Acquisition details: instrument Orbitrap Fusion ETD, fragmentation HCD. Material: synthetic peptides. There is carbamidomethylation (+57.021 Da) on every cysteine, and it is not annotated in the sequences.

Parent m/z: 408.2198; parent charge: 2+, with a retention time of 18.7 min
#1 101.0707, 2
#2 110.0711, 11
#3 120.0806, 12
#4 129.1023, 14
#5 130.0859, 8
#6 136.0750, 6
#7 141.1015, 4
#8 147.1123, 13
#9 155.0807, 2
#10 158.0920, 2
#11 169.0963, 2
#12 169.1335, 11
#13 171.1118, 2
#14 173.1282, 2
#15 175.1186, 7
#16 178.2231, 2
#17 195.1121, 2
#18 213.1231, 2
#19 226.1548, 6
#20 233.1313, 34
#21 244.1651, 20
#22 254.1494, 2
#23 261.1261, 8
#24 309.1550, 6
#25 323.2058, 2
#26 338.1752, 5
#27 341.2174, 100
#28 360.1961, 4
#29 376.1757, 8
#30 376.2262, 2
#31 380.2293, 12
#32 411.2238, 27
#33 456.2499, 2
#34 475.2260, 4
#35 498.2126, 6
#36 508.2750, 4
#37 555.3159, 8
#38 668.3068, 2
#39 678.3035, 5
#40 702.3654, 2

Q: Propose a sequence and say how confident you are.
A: M(ox)IVDPPK
Confidence: almost certain, 99%

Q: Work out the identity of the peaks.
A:
m/z 147.1123: y1+ +K
m/z 244.1651: y2+ +P
m/z 341.2174: y3+ +P
m/z 456.2499: y4+ +D
m/z 555.3159: y5+ +V
m/z 261.1261: b2+ +M(ox)I
m/z 360.1961: b3+ +V
m/z 475.2260: b4+ +D
m/z 129.1023: y1-H2O+
m/z 130.0859: y1-NH3+
m/z 226.1548: y2-H2O+
m/z 323.2058: y3-H2O+
m/z 411.2238: b4-CH4SO+
m/z 508.2750: b5-CH4SO+
m/z 233.1313: a2+
m/z 376.2262: precursor-CH4SO++
m/z 195.1121: int PP

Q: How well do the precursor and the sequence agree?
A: The calculated m/z comes out at 408.2202, for an error of -1.0 ppm.

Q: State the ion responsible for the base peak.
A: The peak at m/z 341.2174 belongs to y3+, i.e. the last 3 residues (PPK), charge 1+.

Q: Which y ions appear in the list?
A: y1, y2, y3, y4 and y5.